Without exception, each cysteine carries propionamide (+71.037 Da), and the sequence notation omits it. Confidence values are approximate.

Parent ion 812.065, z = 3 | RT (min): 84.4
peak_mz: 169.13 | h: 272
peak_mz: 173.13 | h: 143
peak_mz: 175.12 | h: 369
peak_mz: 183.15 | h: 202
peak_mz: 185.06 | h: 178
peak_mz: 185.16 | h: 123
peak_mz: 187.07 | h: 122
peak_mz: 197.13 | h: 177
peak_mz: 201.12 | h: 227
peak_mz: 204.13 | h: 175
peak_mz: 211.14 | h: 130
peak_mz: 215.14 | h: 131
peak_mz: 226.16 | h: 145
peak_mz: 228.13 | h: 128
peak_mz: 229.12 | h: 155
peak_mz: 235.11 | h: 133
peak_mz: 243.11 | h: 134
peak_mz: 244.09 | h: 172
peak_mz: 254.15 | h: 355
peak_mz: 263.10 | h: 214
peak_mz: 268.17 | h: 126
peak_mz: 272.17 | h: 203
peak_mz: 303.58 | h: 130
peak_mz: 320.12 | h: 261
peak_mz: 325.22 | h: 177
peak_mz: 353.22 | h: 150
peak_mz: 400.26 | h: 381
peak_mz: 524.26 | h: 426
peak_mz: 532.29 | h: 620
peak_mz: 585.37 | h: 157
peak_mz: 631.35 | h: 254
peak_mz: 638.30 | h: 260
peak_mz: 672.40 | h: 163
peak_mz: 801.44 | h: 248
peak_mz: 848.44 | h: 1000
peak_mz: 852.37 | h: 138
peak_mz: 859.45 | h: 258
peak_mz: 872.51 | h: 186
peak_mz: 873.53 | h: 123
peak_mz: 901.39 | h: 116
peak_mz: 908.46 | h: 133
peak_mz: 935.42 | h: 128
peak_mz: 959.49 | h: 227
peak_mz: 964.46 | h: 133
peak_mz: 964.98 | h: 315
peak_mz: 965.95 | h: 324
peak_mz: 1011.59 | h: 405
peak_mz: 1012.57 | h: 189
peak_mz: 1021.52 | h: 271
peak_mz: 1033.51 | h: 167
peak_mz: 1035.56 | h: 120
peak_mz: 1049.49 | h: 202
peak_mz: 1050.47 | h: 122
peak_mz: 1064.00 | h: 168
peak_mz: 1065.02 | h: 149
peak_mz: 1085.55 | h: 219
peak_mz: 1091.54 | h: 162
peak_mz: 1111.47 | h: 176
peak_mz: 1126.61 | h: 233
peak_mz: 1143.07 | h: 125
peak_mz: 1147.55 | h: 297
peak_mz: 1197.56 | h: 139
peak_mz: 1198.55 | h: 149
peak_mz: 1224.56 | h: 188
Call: GPVVMAEDFLDINGQPINPHDR 0.90
PTMs: none; Molecular formula: C106H164N30O34S; Calculated mass: 2433.1747 Da; Bond coverage: 8 of 21; Organism: Bos taurus; Observed mass: 2433.173 Da
Peaks accounted for: 175.12 is y1, 226.16 is a3, 254.15 is b3, 325.22 is a4, 353.22 is b4, 524.26 is y4, 638.30 is y5, 848.44 is y7, 1033.51 is y9, 1147.55 is y10

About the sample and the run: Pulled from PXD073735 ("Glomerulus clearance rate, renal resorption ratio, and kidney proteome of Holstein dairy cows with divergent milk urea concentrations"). The sample under study is from Bos taurus. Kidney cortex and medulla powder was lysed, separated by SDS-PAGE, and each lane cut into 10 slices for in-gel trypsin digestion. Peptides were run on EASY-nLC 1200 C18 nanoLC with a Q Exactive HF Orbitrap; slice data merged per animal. Peptides were generated by digestion with trypsin. Acquired on Q Exactive HF.